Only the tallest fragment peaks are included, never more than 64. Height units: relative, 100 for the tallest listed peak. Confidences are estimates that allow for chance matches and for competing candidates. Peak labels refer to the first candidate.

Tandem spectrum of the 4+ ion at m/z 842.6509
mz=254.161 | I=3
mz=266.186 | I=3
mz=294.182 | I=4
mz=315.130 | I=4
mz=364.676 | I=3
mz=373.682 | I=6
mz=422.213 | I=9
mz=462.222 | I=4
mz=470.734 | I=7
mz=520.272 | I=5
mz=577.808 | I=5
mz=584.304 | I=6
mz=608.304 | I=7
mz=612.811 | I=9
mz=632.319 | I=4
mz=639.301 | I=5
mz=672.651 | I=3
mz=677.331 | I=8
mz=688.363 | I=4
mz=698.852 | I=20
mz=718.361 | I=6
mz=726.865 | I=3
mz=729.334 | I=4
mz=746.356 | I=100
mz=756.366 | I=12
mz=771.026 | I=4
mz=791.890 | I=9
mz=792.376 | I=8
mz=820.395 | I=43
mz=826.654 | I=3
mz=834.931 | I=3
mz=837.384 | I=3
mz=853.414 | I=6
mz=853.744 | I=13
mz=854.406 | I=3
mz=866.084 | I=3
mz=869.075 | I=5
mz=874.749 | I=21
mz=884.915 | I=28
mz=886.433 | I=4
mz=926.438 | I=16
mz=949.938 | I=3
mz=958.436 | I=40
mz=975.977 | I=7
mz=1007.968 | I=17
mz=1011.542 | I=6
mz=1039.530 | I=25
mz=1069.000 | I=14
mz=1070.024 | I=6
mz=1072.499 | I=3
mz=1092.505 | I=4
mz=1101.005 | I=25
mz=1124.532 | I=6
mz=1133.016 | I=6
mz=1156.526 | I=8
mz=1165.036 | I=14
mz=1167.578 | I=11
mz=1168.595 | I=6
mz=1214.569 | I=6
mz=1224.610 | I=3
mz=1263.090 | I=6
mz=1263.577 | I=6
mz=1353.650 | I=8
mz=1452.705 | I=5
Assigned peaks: 577.808 -> y(11)²⁺ | 698.852 -> y(13)²⁺ | 756.366 -> y(14)²⁺ | 791.890 -> y(15)²⁺ | 820.395 -> y(16)²⁺ | 884.915 -> y(17)²⁺ | 958.436 -> y(18)²⁺ | 639.301 -> y(18)³⁺ | 1007.968 -> y(19)²⁺ | 1072.499 -> y(20)²⁺ | 1101.005 -> y(21)²⁺ | 1165.036 -> y(22)²⁺ | 1214.569 -> y(23)²⁺ | 1263.090 -> y(24)²⁺ | 874.749 -> y(25)³⁺ | 254.161 -> b(2) | 632.319 -> b(5) | 746.356 -> b(6) | 373.682 -> b(6)²⁺ | 422.213 -> b(7)²⁺ | 470.734 -> b(8)²⁺ | 1039.530 -> b(9) | 520.272 -> b(9)²⁺ | 1167.578 -> b(10) | 584.304 -> b(10)²⁺ | 1224.610 -> b(11) | 612.811 -> b(11)²⁺ | 1353.650 -> b(12) | 677.331 -> b(12)²⁺ | 1452.705 -> b(13) | 726.865 -> b(13)²⁺ | 926.438 -> y(18)-CH4SO²⁺ | 949.938 -> y(18)-NH3²⁺ | 975.977 -> y(19)-CH4SO²⁺ | 1069.000 -> y(21)-CH4SO²⁺ | 1092.505 -> y(21)-NH3²⁺ | 1156.526 -> y(22)-NH3²⁺ | 729.334 -> b(6)-NH3 | 364.676 -> b(6)-H2O²⁺ | 462.222 -> b(8)-NH3²⁺ | 718.361 -> b(13)-NH3²⁺ | 1011.542 -> a(9) | 826.654 -> precursor-CH4SO⁴⁺ | 294.182 -> internal PPV | 315.130 -> internal QGE | 608.304 -> internal PPVQGE
Assignment: RPQYSNPPVQGEVM[+15.9949]EGADNQGAGEQGRPVRQ
How sure: secure, 99%
Lower-ranked matches: none close
Mods: oxidation on M14 | Precursor mass error: -0.4 ppm | Explained intensity: 86% | Bond coverage: 16 of 30 | From protein: Y-box-binding protein 1 (YBX1, P67809) | Protein positions: 205-235 | Taxon: Homo sapiens | Termini: one end was not made by the enzyme

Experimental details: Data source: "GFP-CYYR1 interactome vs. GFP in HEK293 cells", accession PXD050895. The sample was taken from Homo sapiens. Sample conditions: strain: HEK293; material: cell lysate; extract: GFP-Trap affinity pull-down. Enzyme: trypsin. Fragmentation: HCD; instrument: Q Exactive HF-X.